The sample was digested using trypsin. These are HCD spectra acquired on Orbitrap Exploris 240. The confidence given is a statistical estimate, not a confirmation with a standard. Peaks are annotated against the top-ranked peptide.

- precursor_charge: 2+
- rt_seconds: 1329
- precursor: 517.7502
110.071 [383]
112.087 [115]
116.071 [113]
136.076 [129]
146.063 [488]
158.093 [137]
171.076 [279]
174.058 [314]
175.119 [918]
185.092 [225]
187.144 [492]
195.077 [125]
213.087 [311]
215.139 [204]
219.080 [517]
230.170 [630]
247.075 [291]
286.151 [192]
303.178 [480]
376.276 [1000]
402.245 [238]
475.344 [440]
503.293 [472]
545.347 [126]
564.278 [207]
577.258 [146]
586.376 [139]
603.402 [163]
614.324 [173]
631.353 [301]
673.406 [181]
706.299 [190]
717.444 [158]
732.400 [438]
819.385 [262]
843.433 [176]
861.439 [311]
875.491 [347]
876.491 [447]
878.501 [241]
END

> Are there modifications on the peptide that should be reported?
Yes, it bears acetylation on the N-terminus.

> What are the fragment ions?
| m/z | ion |
|---|---|
| 175.12 | y1 |
| 303.18 | y2 |
| 402.25 | y3 |
| 503.29 | y4 |
| 631.35 | y5 |
| 732.40 | y6 |
| 861.44 | y7 |
| 174.06 | b1 |
| 158.09 | y1-NH3 |
| 286.15 | y2-NH3 |
| 614.32 | y5-NH3 |
| 843.43 | y7-H2O |
| 146.06 | a1 |
| 112.09 | imm. R-NH3 |

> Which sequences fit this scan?
(ac)-METQTVQR
ID confidence: 0.99

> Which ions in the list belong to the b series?
b1.

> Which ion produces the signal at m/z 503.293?
Peak at m/z 503.293, assigned y4: the last 4 residues (TVQR), charge 1+.

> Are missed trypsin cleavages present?
None present.

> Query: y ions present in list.
y1, y2, y3, y4, y5, y6 and y7.